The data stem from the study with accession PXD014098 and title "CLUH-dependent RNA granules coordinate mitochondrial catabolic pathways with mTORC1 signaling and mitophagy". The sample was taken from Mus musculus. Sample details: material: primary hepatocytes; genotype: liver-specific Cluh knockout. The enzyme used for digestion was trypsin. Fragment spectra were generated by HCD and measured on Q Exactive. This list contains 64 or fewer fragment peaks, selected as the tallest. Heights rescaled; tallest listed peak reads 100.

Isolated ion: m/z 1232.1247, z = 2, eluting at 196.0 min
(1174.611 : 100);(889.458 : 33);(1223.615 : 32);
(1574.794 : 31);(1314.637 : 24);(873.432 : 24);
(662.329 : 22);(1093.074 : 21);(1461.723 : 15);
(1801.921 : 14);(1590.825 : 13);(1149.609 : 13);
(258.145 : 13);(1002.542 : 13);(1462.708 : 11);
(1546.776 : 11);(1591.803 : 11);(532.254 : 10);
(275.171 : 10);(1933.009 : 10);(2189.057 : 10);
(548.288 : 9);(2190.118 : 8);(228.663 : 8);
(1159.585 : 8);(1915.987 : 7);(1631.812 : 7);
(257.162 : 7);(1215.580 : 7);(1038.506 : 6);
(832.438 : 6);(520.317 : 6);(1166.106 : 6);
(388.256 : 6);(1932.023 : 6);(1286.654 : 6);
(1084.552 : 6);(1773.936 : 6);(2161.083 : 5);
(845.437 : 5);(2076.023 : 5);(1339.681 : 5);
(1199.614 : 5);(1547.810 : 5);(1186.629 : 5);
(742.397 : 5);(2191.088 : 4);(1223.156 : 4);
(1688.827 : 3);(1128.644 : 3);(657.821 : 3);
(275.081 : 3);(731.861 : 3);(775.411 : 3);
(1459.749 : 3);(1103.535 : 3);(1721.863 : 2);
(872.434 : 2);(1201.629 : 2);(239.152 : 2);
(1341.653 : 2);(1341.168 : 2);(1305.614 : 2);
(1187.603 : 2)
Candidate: DYPRPIMPNMVFIGGINC[Carbamidomethyl]LQK
How sure: firm
Runners-up: -
Modified residues: carbamidomethylation on C18 | Chemical formula: C110H175N29O29S3 | Monoisotopic mass: 2462.2273 Da | Precursor mass error: +3.1 ppm | Intensity explained: 79% | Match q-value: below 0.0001 | Residues whose order the peaks leave open: P3-R4, P5-I6, P8-M10, Q20-K21
Assignments: {"y2 +QK": 275.171, "y3 +L": 388.256, "y4 +C[Carbamidomethyl]": 548.288, "y5 +N": 662.329, "y6 +I": 775.411, "y7 +G": 832.438, "y8 +G": 889.458, "y9 +I": 1002.542, "y10 +F": 1149.609, "y14": 1590.825, "y15 +M": 1721.863, "y17 +PI": 1932.023, "y19++ +PR": 1093.074, "y20++ +Y": 1174.611, "b4": 532.254, "b6 +PI": 742.397, "b7 +M": 873.432, "b10 +PNM": 1215.580, "b11 +V": 1314.637, "b11++": 657.821, "b12 +F": 1461.723, "b13 +I": 1574.794, "b14 +G": 1631.812, "b15 +G": 1688.827, "b16 +I": 1801.921, "b17 +N": 1915.987, "b18 +C[Carbamidomethyl]": 2076.023, "b18++": 1038.506, "b19 +L": 2189.057, "y2-H2O": 257.162, "y2-NH3": 258.145, "y8-NH3": 872.434, "y19-NH3++": 1084.552, "y20-NH3++": 1166.106, "a7": 845.437, "a19": 2161.083, "precursor-NH3++": 1223.615, "NC[Carbamidomethyl] internal": 275.081}